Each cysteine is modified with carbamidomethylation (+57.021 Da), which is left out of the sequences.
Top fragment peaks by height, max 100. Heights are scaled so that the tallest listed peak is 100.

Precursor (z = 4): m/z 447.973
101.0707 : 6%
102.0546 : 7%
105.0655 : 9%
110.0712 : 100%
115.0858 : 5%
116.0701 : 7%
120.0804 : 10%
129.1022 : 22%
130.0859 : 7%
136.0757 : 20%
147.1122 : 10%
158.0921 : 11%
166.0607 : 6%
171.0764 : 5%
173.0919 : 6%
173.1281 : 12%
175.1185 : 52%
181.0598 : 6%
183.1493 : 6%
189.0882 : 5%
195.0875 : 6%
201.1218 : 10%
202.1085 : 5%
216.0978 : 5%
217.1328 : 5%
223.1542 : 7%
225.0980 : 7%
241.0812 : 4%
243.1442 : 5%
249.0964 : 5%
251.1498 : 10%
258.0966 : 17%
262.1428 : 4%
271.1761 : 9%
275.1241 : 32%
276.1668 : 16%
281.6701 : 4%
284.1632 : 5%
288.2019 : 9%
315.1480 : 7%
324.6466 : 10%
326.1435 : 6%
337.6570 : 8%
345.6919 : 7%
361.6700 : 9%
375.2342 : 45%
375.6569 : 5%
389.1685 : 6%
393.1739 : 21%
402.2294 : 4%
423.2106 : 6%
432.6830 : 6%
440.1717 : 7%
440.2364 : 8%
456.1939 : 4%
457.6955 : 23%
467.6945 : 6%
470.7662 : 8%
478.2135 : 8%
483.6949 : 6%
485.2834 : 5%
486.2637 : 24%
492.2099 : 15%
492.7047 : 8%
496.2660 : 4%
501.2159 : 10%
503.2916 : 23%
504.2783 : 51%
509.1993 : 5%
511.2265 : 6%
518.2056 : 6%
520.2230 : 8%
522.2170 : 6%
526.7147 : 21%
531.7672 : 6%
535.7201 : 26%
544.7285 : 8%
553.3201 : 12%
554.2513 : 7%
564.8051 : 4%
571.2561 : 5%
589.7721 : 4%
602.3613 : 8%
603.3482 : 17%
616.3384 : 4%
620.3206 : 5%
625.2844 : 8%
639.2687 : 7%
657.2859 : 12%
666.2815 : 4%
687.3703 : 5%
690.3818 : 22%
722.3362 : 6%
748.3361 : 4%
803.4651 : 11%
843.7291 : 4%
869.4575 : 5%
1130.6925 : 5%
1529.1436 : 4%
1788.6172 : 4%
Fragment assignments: 175.1185 [y1+ +R], 288.2019 [y2+ +L], 375.2342 [y3+ +S], 503.2916 [y4+ +Q], 602.3613 [y5+ +V], 275.1241 [b2+ +HH], 520.2230 [b5+ +GTS], 657.2859 [b6+ +H], 393.1739 [b7++ +Q], 457.6955 [b8++ +E], 501.2159 [b9++ +S], 544.7285 [b10++ +S], 158.0921 [y1-NH3+], 271.1761 [y2-NH3+], 485.2834 [y4-H2O+], 486.2637 [y4-NH3+], 243.1442 [y4-H2O++], 639.2687 [b6-H2O+], 492.2099 [b9-H2O++], 535.7201 [b10-H2O++], 171.0764 [TS-H2O internal], 173.1281 [SL-CO internal], 189.0882 [TS internal], 195.0875 [HG internal], 201.1218 [SL internal], 216.0978 [QS internal], 225.0980 [SH internal], 326.1435 [TSH internal], 101.0707 [imm Q], 102.0546 [imm E], 110.0712 [imm H]
Peptide: HHGTSHQESSVVQSLR
Certainty: 99%
PTMs: none
Chemical formula: C73H117N27O26
Explained intensity: 48%
Cleavages seen: 12 of 15
Order taken from the database: G3-S5

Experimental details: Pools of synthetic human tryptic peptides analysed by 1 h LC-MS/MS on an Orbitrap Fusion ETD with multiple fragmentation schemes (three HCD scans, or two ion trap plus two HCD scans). The sample: run type: standard. Fragmentation mode: HCD. The sample consists of synthetic peptides.